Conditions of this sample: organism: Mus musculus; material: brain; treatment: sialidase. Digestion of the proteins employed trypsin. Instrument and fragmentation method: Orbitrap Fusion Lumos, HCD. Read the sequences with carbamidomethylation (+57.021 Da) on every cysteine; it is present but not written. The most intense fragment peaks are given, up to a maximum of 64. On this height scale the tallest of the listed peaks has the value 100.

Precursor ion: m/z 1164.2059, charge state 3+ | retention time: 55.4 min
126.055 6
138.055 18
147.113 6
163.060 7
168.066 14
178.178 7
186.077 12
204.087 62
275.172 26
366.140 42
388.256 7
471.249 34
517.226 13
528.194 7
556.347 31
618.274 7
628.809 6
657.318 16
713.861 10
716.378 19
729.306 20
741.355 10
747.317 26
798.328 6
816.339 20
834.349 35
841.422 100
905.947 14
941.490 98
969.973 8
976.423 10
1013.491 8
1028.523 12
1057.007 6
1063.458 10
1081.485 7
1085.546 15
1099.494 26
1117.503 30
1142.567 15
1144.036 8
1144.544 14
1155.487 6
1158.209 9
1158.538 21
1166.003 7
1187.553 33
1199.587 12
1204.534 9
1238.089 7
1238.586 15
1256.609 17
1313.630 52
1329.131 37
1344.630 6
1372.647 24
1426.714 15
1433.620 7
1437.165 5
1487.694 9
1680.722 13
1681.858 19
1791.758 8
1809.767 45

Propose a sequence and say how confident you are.
AESSAATQ[Deamidated]SPSVSSSSSGAEPSALGGGGGSPGACPALGAK
ID confidence: 99%
Competing matches: none found

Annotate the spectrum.
147.113 → y1
275.172 → y3
388.256 → y4
556.347 → y6
716.378 → y7
941.490 → y10
471.249 → y10++
1028.523 → y11
1085.546 → y12
1142.567 → y13
1199.587 → y14
1256.609 → y15
628.809 → y15++
1313.630 → y16
657.318 → y16++
1426.714 → y17
713.861 → y17++
841.422 → y20++
905.947 → y21++
969.973 → y23++
1013.491 → y24++
1057.007 → y25++
1144.036 → y27++
1187.553 → y28++
1329.131 → y31++
1372.647 → y32++
1437.165 → y33++
1487.694 → y34++
517.226 → b6
618.274 → b7
747.317 → b8
834.349 → b9
1117.503 → b12
1204.534 → b13
1680.722 → b19
1809.767 → b20
1238.586 → y15-H2O
729.306 → b8-H2O
816.339 → b9-H2O
1099.494 → b12-H2O
1791.758 → b20-H2O
1158.209 → precursor-H2O+++
1158.538 → precursor-NH3+++
1144.544 → y27++ isotope

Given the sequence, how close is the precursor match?
Computed m/z 1164.2007, giving +4.5 ppm error.

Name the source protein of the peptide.
Reticulon-3 (Rtn3, Q9ES97, Mus musculus), residues 2 to 41.

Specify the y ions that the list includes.
y1, y3, y4, y6, y7, y10, y11, y12, y13, y14, y15, y16, y17, y20, y21, y23, y24, y25, y27, y28, y31, y32, y33 and y34.